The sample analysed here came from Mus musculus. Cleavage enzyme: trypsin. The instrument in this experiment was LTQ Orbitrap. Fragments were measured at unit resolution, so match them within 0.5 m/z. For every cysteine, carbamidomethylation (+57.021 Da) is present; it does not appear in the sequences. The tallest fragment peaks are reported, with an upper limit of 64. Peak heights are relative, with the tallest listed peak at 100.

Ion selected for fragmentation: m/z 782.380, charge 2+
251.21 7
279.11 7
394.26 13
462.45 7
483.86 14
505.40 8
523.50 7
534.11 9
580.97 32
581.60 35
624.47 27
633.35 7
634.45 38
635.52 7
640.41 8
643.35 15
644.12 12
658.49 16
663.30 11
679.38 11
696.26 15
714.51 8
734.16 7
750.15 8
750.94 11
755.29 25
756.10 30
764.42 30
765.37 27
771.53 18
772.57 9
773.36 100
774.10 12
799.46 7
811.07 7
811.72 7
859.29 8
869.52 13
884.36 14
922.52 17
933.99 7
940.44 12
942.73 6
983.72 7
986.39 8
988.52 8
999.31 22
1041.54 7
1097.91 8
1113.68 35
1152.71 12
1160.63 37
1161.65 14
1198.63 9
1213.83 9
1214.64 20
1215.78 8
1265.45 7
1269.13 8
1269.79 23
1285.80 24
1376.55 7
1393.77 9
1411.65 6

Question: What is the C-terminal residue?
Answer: Lysine, written K.

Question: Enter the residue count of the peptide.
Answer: Its length is 13 residues.

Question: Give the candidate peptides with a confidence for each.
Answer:
- FMATNDLM[+15.9949]TELQK[+6.0201] | firm

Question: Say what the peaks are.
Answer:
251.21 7 a2
279.11 7 b2
394.26 13 y3
462.45 7 unknown
483.86 14 unknown
505.40 8 y4-H2O
523.50 7 y4
534.11 9 unknown
580.97 32 unknown
581.60 35 unknown
624.47 27 y5
633.35 7 unknown
634.45 38 y11-H2O^2+
635.52 7 unknown
640.41 8 unknown
643.35 15 y11^2+
644.12 12 unknown
658.49 16 unknown
663.30 11 b6-NH3
679.38 11 unknown
696.26 15 unknown
714.51 8 unknown
734.16 7 unknown
750.15 8 unknown
750.94 11 unknown
755.29 25 unknown
756.10 30 unknown
764.42 30 unknown
765.37 27 unknown
771.53 18 y6
772.57 9 y6 isotope
773.36 100 precursor-H2O^2+
774.10 12 unknown
799.46 7 unknown
811.07 7 unknown
811.72 7 unknown
859.29 8 unknown
869.52 13 unknown
884.36 14 y7
922.52 17 b8-H2O
933.99 7 unknown
940.44 12 b8
942.73 6 unknown
983.72 7 unknown
986.39 8 unknown
988.52 8 unknown
999.31 22 unknown
1041.54 7 b9
1097.91 8 unknown
1113.68 35 y9
1152.71 12 unknown
1160.63 37 unknown
1161.65 14 unknown
1198.63 9 unknown
1213.83 9 unknown
1214.64 20 y10
1215.78 8 y10 isotope
1265.45 7 b11-H2O
1269.13 8 unknown
1269.79 23 unknown
1285.80 24 y11
1376.55 7 unknown
1393.77 9 b12-H2O
1411.65 6 b12

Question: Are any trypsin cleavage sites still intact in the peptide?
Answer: No.

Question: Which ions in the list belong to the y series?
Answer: y3, y4, y5, y6, y7, y9, y10 and y11.